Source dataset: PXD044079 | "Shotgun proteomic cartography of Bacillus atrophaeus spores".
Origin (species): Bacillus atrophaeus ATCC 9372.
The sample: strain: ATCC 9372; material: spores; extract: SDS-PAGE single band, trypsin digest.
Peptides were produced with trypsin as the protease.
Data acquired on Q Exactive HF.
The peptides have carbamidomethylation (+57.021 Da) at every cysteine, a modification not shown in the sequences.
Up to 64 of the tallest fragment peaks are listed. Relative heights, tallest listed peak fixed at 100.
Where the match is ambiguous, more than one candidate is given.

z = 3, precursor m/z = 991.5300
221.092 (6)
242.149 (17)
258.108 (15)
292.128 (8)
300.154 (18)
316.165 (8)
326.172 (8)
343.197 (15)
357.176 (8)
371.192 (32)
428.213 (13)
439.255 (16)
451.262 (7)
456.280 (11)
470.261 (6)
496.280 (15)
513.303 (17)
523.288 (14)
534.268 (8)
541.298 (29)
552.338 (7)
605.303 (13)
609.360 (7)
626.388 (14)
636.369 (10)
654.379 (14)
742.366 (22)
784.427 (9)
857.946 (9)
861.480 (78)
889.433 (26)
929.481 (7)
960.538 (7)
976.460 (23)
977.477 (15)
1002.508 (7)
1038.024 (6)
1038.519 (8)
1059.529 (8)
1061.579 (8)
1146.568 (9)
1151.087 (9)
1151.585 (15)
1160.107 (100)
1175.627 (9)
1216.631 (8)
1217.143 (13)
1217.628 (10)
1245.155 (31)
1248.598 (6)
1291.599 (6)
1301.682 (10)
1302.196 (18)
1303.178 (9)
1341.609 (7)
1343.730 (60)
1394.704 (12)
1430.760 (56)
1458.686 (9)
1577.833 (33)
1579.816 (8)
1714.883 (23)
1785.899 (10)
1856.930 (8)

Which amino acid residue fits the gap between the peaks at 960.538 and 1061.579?
The separation is 101.041, consistent with threonine (T) at residue mass 101.048.

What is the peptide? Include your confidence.
LAGELGLPFAFAAHFSPANTVPALELYR (prob. 0.99)

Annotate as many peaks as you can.
b3 (242.149); int. AGE (258.108); int. GEL (300.154); int. PFA (316.165); a4 (343.197); int. GELG (357.176); b4 (371.192); y3 (451.262); a6 (513.303); b6-H2O (523.288); int. PFAFA (534.268); b6 (541.298); int. PFAFAA (605.303); a7 (626.388); b7-H2O (636.369); b7 (654.379); y15 2+ (857.946); y7 (861.480); y8 (960.538); y18 2+ (1002.508); y19 2+ (1038.024); y19 2+ isotope (1038.519); y9 (1061.579); y21-H2O 2+ (1151.087); y21-NH3 2+ (1151.585); y21 2+ (1160.107); y10 (1175.627); y22 2+ (1216.631); y22 2+ isotope (1217.143); y23 2+ (1245.155); y24 2+ (1301.682); y12 (1343.730); y26 2+ (1394.704); y13 (1430.760); y14 (1577.833); y15 (1714.883); y16 (1785.899); y17 (1856.930)

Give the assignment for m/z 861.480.
The identity of the m/z 861.480 peak is y7: the last 7 residues (PALELYR), charge 1+.

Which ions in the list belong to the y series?
y3, y7, y8, y9, y10, y12, y13, y14, y15, y16, y17, y18, y19, y21, y22, y23, y24 and y26.

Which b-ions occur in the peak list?
b3, b4, b6 and b7.